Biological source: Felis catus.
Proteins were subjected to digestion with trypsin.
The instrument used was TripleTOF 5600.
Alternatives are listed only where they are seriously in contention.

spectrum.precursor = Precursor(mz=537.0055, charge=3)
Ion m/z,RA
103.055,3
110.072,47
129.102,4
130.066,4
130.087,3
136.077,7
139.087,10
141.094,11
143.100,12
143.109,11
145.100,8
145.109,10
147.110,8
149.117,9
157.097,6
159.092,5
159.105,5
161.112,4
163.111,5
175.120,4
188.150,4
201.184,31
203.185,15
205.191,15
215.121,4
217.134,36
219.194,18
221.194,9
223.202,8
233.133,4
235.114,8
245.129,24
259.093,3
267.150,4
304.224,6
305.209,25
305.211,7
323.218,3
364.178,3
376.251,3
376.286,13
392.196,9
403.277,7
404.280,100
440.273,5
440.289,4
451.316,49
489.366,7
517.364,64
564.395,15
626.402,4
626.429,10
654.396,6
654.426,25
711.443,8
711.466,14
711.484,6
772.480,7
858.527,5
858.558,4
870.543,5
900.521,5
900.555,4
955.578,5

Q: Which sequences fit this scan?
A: (+304.21)-VIHPFFLK(+304.21)
Confidence in the match: 0.99

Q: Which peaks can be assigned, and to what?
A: {"404.280": "b1", "517.364": "b2", "451.316": "y1", "110.072": "immonium H", "217.134": "internal PF-CO", "654.426": "b3", "245.129": "internal PF", "564.395": "y2", "711.466": "y3", "376.286": "a1", "626.429": "a3", "392.196": "internal PFF", "489.366": "a2", "305.211": "tag ion", "858.527": "y4", "955.578": "y5"}

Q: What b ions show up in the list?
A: b1, b2 and b3.

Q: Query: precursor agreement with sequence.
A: Computed m/z 537.0077, giving -4.1 ppm error.